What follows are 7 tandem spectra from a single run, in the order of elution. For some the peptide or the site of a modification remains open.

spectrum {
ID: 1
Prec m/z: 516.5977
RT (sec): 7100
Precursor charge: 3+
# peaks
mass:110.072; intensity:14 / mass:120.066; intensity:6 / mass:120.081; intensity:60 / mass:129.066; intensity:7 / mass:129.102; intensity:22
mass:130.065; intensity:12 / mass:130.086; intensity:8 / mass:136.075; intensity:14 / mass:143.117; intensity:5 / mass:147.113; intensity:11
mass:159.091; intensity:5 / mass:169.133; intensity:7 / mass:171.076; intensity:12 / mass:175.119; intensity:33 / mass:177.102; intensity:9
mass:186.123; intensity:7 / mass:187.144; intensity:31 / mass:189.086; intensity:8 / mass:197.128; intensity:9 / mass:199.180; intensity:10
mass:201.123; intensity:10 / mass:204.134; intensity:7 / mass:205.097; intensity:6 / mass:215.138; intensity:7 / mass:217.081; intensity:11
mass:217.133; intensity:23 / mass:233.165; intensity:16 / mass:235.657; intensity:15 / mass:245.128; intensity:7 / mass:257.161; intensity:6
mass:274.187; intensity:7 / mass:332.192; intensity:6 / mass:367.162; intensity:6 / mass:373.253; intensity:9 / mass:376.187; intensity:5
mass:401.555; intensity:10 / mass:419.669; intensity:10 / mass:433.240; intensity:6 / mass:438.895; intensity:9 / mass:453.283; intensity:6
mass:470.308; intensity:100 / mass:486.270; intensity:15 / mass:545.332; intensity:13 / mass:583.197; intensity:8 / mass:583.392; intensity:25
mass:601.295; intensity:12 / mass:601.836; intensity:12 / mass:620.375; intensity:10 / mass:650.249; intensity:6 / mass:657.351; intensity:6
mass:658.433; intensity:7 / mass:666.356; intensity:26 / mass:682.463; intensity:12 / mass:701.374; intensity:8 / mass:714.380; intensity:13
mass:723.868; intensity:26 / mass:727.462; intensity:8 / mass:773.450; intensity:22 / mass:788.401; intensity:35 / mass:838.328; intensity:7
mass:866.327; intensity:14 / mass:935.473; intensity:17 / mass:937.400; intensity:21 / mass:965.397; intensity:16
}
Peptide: TDESQPWVLPVVR + a sodium ion in place of a proton (+21.982 Da) (site open) - 0.90
Protein's organism: Mus musculus
Matched peaks: y1+ 175.119, y2+ 274.187, y3+ 373.253, y4+ 470.308, y4++ 235.657, y5+ 583.392, y6+ 682.463, y11++ 666.356, y12++ 723.868, b2+ 217.081, b5+ 583.197, b7+ 866.327, b8+ 965.397, y2-NH3+ 257.161, y4-NH3+ 453.283, y11-H2O++ 657.351, a2+ 189.086, a7+ 838.328, a8+ 937.400, imm. W 159.091

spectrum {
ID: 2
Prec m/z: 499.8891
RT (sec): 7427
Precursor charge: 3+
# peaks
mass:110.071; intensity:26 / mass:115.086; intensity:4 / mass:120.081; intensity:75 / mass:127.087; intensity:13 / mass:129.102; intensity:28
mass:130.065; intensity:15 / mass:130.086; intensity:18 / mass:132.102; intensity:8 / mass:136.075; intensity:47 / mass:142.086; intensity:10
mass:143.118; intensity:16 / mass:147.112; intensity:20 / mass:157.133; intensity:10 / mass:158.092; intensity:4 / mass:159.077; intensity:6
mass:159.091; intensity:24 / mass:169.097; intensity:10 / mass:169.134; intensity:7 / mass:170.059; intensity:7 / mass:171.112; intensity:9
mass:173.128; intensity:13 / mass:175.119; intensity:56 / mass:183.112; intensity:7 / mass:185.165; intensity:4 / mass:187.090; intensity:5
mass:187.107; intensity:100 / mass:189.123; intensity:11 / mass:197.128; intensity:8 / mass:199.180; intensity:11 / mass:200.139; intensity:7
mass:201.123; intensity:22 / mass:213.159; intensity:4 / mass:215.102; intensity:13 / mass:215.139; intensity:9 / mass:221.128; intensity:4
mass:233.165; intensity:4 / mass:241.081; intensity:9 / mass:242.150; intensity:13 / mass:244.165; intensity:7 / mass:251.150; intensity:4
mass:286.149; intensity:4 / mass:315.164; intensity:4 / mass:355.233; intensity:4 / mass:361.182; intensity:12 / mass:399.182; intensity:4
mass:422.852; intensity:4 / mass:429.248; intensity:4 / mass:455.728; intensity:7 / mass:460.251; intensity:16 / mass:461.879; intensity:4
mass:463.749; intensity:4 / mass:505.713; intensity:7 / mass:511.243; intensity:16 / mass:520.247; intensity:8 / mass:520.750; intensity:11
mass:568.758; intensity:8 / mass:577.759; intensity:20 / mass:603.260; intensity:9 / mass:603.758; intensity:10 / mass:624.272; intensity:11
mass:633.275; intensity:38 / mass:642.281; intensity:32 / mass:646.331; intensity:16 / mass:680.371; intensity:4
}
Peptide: unassigned

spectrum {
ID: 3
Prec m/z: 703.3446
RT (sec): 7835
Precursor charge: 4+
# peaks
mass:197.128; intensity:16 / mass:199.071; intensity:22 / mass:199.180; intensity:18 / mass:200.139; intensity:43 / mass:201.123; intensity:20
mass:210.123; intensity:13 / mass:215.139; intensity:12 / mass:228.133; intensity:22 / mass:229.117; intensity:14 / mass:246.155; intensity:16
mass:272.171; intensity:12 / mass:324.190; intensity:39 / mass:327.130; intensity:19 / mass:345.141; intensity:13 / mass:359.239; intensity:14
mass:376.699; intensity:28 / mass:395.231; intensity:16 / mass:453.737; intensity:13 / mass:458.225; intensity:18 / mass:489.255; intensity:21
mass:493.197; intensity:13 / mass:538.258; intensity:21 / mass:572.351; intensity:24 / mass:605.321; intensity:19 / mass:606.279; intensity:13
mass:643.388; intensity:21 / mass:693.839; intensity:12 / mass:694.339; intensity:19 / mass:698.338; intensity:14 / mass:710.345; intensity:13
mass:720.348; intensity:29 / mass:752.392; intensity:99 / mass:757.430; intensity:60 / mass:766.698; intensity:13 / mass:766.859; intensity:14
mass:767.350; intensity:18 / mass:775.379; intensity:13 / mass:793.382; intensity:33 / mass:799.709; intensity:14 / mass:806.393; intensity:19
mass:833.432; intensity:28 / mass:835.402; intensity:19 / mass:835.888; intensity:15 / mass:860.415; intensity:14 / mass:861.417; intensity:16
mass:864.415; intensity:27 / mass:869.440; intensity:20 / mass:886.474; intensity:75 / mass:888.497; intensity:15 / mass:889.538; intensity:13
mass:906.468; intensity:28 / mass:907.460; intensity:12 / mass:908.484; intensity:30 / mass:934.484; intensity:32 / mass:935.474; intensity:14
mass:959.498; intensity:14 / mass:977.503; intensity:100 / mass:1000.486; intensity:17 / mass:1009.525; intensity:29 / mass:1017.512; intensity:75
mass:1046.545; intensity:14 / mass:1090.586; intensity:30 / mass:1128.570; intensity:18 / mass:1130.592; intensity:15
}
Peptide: Q[Deamidated]VLAVEEQLEHC[Carbamidomethyl]MLGHTIDLNSGSK picked at isotope +1 - 0.35; else QVLAVEEQ[Deamidated]LEHC[Carbamidomethyl]MLGHTIDLNSGSK picked at isotope +1 - 0.30; else QVLAVEEQLEHC[Carbamidomethyl]MLGHTIDLNSGSK picked at isotope +2 - 0.20
Protein's organism: Mus musculus
Matched peaks (best match): y6+ 605.321, y7+ 720.348, y8+ 833.432, y9+ 934.484, y11+ 1128.570, y14++ 766.859, y15++ 835.402, y20+++ 766.698, y21+++ 799.709, b2+ 229.117, b3-H2O+ 324.190, b4-H2O+ 395.231, b7-H2O+ 752.392, a2+ 201.123

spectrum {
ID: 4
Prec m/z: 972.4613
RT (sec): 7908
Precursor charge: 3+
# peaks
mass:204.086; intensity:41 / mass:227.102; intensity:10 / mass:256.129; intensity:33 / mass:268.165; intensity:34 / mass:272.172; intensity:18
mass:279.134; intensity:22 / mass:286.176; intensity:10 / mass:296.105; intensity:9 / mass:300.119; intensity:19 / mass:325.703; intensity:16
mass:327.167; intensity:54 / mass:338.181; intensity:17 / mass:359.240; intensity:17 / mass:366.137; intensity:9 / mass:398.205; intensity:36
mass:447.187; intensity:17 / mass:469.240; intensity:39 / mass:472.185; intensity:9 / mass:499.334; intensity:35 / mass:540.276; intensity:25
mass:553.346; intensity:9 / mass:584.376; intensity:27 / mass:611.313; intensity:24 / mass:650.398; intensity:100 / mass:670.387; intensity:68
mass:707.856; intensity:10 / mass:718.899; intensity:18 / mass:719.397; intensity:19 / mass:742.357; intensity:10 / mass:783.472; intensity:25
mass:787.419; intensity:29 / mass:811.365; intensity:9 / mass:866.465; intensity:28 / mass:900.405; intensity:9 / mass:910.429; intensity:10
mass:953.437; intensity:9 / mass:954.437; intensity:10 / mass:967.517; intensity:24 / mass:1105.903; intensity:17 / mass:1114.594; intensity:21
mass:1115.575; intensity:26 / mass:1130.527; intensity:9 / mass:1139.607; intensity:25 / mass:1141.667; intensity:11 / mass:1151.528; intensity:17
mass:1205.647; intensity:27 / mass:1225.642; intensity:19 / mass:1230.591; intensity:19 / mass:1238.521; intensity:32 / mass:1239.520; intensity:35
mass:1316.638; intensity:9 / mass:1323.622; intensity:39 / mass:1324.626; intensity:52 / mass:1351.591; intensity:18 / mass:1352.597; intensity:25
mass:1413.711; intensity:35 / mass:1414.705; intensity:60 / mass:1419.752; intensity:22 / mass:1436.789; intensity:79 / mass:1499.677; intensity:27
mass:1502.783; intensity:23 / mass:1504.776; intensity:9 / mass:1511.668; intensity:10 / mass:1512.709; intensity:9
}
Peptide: C[Carbamidomethyl]YDSPPSSPEMNIPSLNNQLPVDAIR picked at isotope +1 - 0.55
Matched peaks: y3+ 359.240, y6+ 670.387, y7+ 783.472, y10+ 1139.607, y13+ 1436.789, y13++ 718.899, y13-NH3+ 1419.752, a2+ 296.105, y13++ M+1 719.397

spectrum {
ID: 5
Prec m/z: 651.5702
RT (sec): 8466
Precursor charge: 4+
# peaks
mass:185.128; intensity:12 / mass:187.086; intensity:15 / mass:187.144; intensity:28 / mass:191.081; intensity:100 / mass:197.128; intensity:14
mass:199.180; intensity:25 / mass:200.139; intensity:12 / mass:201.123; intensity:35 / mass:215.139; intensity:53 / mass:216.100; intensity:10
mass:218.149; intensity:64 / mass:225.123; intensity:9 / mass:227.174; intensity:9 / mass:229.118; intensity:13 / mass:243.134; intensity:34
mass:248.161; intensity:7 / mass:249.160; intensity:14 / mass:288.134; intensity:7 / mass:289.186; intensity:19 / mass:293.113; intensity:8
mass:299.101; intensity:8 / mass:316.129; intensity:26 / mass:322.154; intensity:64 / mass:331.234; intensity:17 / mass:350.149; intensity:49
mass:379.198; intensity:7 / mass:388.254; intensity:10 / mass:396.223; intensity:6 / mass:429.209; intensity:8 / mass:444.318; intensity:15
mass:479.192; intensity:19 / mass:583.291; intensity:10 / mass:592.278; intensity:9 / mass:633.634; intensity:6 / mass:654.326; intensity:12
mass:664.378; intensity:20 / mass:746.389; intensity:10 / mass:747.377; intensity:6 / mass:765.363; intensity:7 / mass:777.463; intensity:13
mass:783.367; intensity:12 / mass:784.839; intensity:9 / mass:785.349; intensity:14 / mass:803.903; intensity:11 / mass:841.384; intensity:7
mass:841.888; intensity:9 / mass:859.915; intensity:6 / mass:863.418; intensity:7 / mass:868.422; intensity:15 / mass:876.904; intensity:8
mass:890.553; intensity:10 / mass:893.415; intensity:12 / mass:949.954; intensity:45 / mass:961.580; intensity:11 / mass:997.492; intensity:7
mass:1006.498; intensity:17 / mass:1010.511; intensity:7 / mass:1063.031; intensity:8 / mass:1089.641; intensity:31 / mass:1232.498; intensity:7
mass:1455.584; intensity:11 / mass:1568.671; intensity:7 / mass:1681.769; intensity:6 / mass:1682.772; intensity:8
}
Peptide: YWELIYEDCM[Oxidation]DLIAKLPCVAAK - 0.90
Protein's organism: Mus musculus
Matched peaks: y2+ 218.149, y3+ 289.186, y4+ 388.254, y14++ 746.389, y15++ 803.903, y17++ 949.954, y17+++ 633.634, y18++ 1006.498, y19++ 1063.031, b2+ 350.149, b3+ 479.192, b4+ 592.278, b6+ 868.422, y2-H2O+ 200.139, y2-NH3+ 201.123, y16-NH3++ 859.915, y18-H2O++ 997.492, a2+ 322.154, internal WEL 429.209

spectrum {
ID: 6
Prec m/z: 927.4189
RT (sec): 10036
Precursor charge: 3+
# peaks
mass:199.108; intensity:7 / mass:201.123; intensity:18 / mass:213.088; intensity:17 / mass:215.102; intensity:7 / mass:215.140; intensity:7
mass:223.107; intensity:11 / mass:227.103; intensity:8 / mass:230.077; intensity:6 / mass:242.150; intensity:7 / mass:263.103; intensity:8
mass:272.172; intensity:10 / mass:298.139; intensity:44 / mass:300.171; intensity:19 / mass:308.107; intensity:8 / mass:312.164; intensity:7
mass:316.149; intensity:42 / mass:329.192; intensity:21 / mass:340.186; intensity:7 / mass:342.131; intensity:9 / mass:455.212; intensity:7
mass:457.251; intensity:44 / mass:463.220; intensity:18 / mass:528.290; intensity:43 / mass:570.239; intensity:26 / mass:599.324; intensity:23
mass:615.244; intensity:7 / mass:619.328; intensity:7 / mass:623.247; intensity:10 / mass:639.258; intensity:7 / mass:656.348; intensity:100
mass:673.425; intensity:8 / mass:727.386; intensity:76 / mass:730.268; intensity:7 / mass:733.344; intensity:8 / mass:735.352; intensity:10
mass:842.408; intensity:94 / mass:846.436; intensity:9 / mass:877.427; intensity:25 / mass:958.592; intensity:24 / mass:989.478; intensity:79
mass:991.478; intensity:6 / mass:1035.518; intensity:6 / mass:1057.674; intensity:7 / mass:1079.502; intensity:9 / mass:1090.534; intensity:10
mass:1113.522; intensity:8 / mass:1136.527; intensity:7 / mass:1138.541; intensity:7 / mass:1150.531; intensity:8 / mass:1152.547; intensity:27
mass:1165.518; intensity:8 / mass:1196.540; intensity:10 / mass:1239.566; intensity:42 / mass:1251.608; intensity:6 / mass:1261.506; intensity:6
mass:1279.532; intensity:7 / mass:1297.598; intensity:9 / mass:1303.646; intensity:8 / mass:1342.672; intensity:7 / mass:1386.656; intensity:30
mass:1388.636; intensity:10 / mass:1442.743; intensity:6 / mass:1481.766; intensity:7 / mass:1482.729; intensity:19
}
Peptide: DSLFC[Carbamidomethyl]PDELDSLFSYFDAGAAGAGPR picked at isotope +2 - 0.99
Protein's organism: Mus musculus
Matched peaks: y2+ 272.172, y3+ 329.192, y5+ 457.251, y6+ 528.290, y7+ 599.324, y7++ 300.171, y8+ 656.348, y9+ 727.386, y10+ 842.408, y11+ 989.478, y12+ 1152.547, y13+ 1239.566, y14+ 1386.656, b3+ 316.149, b4+ 463.220, b5+ 623.247, b11+ 1279.532, y3-NH3+ 312.164, y15-NH3+ 1482.729, b3-H2O+ 298.139, b11-H2O+ 1261.506, internal SL 201.123, internal PD 213.088, internal FD 263.103, internal FC[Carbamidomethyl] 308.107, internal PDE 342.131, internal PDEL 455.212, internal PDELD 570.239

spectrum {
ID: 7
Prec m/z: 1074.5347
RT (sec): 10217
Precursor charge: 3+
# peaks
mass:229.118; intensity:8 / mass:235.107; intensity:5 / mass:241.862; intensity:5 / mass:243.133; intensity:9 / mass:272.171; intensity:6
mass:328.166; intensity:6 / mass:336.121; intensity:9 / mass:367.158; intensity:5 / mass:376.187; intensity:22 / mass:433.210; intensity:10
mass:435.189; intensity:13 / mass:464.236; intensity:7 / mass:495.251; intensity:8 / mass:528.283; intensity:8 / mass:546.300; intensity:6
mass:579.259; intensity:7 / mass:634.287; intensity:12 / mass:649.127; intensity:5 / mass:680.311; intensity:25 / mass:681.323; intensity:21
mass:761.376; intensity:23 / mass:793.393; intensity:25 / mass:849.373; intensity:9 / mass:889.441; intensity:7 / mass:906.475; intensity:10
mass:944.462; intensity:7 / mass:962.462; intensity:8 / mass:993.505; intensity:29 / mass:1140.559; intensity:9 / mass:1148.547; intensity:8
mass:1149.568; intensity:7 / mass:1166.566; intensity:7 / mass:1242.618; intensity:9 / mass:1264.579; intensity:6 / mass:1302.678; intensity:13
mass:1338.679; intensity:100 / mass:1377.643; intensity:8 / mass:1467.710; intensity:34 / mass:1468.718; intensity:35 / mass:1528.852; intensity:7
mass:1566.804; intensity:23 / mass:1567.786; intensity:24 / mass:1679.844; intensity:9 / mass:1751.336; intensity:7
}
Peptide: STM[Oxidation]VAQSQIGFIDFIVEPTFSLLTDSTEK picked at isotope +1 - 0.99
Protein's organism: Mus musculus
Matched peaks: y4+ 464.236, y5+ 579.259, y6+ 680.311, y7+ 793.393, y8+ 906.475, y9+ 993.505, y10+ 1140.559, y12+ 1338.679, y13+ 1467.710, y14+ 1566.804, y15+ 1679.844, b3+ 336.121, b4+ 435.189, b6+ 634.287, b8+ 849.373, b9+ 962.462, b11+ 1166.566, y8-NH3+ 889.441, b9-H2O+ 944.462, b11-H2O+ 1148.547, b13-NH3+ 1377.643, internal ID 229.118, internal FS 235.107, internal FID 376.187, internal GFID 433.210, y13+ M+1 1468.718

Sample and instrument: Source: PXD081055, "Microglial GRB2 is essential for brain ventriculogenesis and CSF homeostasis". Sample source (organism): Mus musculus. Whole brain lysed in RIPA, reduced, alkylated, chloroform/methanol precipitated, LysC/trypsin digested, C18 desalted; nanoLC (nanoACQUITY C18, 180 min gradient) on Q Exactive Plus, data-dependent top-20 HCD, label-free quantification. Conditions of this sample: material: whole brain; genotype: microglia-specific Grb2 knockout (Cx3cr1-Cre Grb2 fl/fl); health: hydrocephalus. Proteins were digested with trypsin. Spectra were acquired by HCD fragmentation; the instrument was Q Exactive Plus.